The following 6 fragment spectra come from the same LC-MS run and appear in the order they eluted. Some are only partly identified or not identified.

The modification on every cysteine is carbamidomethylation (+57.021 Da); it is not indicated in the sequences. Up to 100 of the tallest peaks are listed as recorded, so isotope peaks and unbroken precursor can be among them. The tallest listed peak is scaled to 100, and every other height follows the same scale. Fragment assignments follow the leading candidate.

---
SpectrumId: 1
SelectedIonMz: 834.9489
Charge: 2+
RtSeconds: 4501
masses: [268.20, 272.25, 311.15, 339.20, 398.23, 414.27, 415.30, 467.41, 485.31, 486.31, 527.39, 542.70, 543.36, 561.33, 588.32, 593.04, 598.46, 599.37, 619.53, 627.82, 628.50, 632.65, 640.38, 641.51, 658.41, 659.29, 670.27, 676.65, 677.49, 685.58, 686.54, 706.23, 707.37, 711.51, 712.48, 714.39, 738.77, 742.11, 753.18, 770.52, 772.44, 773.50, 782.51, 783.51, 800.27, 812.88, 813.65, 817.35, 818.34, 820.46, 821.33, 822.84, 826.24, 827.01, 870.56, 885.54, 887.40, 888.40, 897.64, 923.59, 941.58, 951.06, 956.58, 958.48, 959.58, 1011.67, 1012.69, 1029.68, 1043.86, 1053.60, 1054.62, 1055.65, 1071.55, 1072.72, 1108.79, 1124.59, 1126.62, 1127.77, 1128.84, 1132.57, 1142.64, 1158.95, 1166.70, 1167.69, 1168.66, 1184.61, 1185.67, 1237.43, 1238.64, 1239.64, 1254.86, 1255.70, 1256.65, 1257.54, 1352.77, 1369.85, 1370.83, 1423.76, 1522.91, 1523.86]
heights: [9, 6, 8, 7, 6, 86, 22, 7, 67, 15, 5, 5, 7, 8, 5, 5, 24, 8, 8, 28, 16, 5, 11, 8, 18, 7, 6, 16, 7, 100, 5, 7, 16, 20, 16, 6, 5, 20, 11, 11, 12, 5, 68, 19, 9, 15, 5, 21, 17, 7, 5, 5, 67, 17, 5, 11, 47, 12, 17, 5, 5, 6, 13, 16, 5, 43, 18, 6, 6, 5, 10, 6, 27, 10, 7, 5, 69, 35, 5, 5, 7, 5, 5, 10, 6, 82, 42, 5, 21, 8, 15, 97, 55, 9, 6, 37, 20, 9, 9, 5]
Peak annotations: 414.27 (y4) | 485.31 (y5 +A) | 598.46 (y6 +I) | 711.51 (y7 +L) | 782.51 (y8 +A) | 897.64 (y9 +D) | 1011.67 (y10 +N) | 1126.62 (y11 +D) | 1254.86 (y12 +K) | 627.82 (y12 2+) | 1369.85 (y13 +D) | 685.58 (y13 2+) | 742.11 (y14 2+ +I) | 543.36 (b4) | 658.41 (b5 +D) | 772.44 (b6 +N) | 887.40 (b7 +D) | 958.48 (b8 +A) | 1071.55 (b9 +L) | 1184.61 (b10 +I) | 1255.70 (b11 +A) | 1423.76 (b13 +PA) | 1522.91 (b14 +V) | 467.41 (y5-H2O) | 398.23 (b3-NH3) | 640.38 (b5-H2O) | 941.58 (b8-NH3) | 1053.60 (b9-H2O) | 1054.62 (b9-NH3) | 1166.70 (b10-H2O) | 1167.69 (b10-NH3) | 1238.64 (b11-NH3) | 272.25 (a2) | 826.24 (precursor-H2O 2+) | 486.31 (y5 M+1) | 599.37 (y6 M+1) | 659.29 (b5 M+1) | 773.50 (b6 M+1) | 783.51 (y8 M+1) | 888.40 (b7 M+1) | 959.58 (b8 M+1) | 1012.69 (y10 M+1) | 1055.65 (b9-NH3 M+1) | 1072.72 (b9 M+1) | 1127.77 (y11 M+1) | 1168.66 (b10-NH3 M+1) | 1185.67 (b10 M+1) | 1239.64 (b11-NH3 M+1) | 1256.65 (b11 M+1) | 1370.83 (y13 M+1) | 1523.86 (b14 M+1)
Match: WIDKDNDALIAPAVK (confidence 0.99)

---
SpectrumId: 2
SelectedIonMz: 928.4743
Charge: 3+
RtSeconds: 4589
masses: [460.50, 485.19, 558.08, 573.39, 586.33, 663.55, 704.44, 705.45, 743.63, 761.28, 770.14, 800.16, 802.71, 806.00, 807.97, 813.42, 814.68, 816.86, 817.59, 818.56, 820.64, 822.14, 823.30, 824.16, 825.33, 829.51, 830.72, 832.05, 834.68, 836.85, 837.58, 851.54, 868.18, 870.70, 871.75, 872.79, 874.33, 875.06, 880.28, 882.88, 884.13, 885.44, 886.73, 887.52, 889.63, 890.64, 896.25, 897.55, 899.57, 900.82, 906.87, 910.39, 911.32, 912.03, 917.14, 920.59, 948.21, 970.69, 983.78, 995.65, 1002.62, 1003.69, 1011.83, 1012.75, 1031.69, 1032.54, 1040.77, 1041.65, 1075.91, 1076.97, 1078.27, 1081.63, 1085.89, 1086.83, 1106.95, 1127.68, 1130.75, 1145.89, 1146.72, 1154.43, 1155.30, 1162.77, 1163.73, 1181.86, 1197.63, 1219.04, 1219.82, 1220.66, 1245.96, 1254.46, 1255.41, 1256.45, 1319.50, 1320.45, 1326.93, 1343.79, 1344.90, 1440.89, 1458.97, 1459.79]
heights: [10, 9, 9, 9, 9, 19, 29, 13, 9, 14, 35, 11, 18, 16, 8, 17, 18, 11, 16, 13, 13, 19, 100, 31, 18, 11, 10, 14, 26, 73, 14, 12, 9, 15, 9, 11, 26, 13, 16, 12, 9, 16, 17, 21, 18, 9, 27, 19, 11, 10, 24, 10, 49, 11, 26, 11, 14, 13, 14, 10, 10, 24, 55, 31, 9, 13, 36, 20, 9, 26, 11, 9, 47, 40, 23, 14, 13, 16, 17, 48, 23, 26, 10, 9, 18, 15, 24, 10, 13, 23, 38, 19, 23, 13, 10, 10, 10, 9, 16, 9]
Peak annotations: 573.39 (y5) | 704.44 (y6 +M) | 817.59 (y7 +L) | 1197.63 (y11) | 663.55 (y12 2+ +K) | 948.21 (y17 2+) | 1085.89 (y19 2+ +FQ) | 1154.43 (y20 2+ +H) | 836.85 (y22 3+ +AE) | 761.28 (b6) | 1002.62 (b8 +QL) | 1343.79 (b11 +QNV) | 829.51 (b14 2+ +DKA) | 1040.77 (b18 2+) | 1162.77 (b20 2+ +MI) | 1219.82 (b21 2+ +N) | 1255.41 (b22 2+ +A) | 770.14 (y20 3+ or y14 2+) | 1011.83 (y18 2+ or y9) | 705.45 (y6 M+1) | 1344.90 (b11 M+1)
Match: YLAEHFQLQNVDKADGHLMINAQK (confidence 0.99)

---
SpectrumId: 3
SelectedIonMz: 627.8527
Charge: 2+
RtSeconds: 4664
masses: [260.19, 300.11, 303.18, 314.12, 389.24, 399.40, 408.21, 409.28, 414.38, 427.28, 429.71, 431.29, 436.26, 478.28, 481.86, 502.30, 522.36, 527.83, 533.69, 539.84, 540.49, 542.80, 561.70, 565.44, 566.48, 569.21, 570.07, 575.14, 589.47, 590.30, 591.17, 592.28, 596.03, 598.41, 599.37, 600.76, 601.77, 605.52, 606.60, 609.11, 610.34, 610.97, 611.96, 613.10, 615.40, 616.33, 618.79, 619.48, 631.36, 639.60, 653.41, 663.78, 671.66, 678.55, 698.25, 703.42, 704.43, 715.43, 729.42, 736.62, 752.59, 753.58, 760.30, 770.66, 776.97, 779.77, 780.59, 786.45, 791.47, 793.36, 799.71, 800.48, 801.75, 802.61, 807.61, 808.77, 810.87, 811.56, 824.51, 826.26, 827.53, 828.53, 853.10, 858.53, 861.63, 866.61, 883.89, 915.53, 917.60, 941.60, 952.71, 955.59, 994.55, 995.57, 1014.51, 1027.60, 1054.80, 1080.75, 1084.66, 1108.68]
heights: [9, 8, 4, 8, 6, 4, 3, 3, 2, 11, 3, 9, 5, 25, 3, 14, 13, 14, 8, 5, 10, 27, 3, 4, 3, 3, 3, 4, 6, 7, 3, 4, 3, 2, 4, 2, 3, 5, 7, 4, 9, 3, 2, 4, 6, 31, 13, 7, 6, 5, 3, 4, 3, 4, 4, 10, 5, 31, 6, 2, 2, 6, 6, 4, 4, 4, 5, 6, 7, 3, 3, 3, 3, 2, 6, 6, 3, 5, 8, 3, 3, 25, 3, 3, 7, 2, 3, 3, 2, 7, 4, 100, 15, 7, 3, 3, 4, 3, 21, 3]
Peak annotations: 260.19 (y2 +IK) | 389.24 (y3 +E) | 502.30 (y4 +I) | 631.36 (y5 +E) | 858.53 (y7 +NL) | 955.59 (y8 +P) | 478.28 (y8 2+) | 1084.66 (y9 +E) | 542.80 (y9 2+) | 300.11 (b3 +AVE) | 618.79 (precursor-H2O 2+)
Match: AVEPNLEIEIK (confidence 0.95)

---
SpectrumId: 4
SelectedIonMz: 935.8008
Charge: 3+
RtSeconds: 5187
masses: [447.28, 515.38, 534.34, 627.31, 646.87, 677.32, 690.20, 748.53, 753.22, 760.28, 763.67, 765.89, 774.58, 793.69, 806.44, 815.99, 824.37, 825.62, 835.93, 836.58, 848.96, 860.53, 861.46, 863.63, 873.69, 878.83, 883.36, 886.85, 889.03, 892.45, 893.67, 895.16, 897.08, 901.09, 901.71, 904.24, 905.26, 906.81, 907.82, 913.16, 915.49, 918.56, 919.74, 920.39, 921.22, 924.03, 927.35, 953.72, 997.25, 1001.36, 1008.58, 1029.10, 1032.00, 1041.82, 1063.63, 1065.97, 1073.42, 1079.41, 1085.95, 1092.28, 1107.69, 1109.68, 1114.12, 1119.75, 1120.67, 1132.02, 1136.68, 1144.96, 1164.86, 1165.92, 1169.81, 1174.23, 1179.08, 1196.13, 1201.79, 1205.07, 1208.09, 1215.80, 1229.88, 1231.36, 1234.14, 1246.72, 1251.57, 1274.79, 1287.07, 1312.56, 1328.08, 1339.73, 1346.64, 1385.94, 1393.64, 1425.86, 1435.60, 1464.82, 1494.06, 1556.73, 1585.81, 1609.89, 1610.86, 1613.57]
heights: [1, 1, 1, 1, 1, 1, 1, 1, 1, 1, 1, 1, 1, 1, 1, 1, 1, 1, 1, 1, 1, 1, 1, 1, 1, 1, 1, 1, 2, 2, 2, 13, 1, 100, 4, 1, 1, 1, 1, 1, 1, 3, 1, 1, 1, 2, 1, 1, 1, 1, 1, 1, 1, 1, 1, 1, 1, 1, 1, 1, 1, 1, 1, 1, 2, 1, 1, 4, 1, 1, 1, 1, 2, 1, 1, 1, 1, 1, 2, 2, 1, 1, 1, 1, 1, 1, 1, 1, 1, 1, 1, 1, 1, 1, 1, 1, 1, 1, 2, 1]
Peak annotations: none made
Match: unknown

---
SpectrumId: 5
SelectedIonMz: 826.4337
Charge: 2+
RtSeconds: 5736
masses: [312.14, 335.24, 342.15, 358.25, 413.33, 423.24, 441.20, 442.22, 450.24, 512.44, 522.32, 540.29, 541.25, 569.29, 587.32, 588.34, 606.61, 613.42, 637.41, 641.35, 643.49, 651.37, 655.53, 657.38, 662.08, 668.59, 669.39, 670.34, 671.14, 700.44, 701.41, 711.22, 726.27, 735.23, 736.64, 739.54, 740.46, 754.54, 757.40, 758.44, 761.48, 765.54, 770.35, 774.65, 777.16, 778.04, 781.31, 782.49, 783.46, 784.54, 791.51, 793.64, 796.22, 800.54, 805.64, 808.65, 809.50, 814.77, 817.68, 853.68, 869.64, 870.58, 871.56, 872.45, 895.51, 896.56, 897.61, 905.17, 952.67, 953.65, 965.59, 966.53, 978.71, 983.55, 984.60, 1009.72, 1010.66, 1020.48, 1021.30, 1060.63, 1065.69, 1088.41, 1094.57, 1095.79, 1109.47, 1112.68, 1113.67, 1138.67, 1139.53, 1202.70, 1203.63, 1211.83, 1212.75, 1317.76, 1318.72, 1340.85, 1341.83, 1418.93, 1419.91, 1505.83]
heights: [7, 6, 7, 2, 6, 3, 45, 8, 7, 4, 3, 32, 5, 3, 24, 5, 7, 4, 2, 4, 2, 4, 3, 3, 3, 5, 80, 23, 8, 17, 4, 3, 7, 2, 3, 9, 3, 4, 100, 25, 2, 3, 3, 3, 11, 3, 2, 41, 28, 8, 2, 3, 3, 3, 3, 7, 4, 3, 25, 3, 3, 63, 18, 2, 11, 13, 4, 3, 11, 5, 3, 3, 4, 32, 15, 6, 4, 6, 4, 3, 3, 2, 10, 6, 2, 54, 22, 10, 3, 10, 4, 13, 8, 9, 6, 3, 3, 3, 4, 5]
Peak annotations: none made
Match: no reliable match

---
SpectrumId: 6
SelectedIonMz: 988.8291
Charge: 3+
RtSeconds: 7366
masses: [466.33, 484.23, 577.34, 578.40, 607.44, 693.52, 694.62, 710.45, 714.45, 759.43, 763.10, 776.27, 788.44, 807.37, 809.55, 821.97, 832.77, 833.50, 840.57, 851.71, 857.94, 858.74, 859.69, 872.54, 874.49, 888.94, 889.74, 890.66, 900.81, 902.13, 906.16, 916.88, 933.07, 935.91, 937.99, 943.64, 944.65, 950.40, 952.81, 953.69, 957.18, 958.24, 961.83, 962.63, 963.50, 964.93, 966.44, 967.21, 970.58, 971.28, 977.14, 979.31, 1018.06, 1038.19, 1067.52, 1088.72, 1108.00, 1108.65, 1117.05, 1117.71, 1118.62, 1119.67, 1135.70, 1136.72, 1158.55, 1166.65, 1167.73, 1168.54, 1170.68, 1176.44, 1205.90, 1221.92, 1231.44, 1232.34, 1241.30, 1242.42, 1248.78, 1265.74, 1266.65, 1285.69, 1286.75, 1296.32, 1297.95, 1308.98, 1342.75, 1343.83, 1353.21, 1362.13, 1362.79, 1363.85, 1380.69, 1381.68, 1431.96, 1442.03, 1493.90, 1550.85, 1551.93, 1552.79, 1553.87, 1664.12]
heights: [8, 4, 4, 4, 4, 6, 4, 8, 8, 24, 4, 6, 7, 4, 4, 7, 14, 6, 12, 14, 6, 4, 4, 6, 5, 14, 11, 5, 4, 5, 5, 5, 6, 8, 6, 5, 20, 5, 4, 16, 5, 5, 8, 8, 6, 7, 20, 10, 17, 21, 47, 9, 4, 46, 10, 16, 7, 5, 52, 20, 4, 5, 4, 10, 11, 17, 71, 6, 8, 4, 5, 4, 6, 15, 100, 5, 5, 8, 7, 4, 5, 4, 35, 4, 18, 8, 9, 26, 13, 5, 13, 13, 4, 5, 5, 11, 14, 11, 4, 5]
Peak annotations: 607.44 (y4) | 933.07 (y15 2+) | 1038.19 (y17 2+ +PI) | 1088.72 (y18 2+ +T) | 1117.05 (y19 2+ +G) | 1167.73 (y20 2+ +T) | 1241.30 (y21 2+ +F) | 1297.95 (y22 2+ +I) | 1362.13 (y23 2+ +E) | 484.23 (b4) | 1550.85 (b14) | 1158.55 (y20-H2O 2+) | 1232.34 (y21-H2O 2+) | 1353.21 (y23-H2O 2+) | 466.33 (b4-H2O) | 714.45 (b6-H2O) | 872.54 (b8-H2O) | 970.58 (b9-NH3)
Match: QLEIFTGTPIMFTAVHNINDDRFER (confidence 0.90)

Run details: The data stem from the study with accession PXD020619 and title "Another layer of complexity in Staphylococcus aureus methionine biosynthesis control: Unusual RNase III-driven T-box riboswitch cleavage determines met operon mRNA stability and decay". This one is from Staphylococcus aureus subsp. aureus str. Newman. Sample conditions: strain: Newman; material: cells; medium: chemically defined medium without methionine; treatment: methionine addition after methionine deprivation; dose: 10 mM methionine; time: 240 min after methionine addition; method: Orbitrap Elite, label-free. Peptides were generated by digestion with trypsin. Method used for fragmentation: CID. The fragment scans are low resolution (about ±0.5 m/z).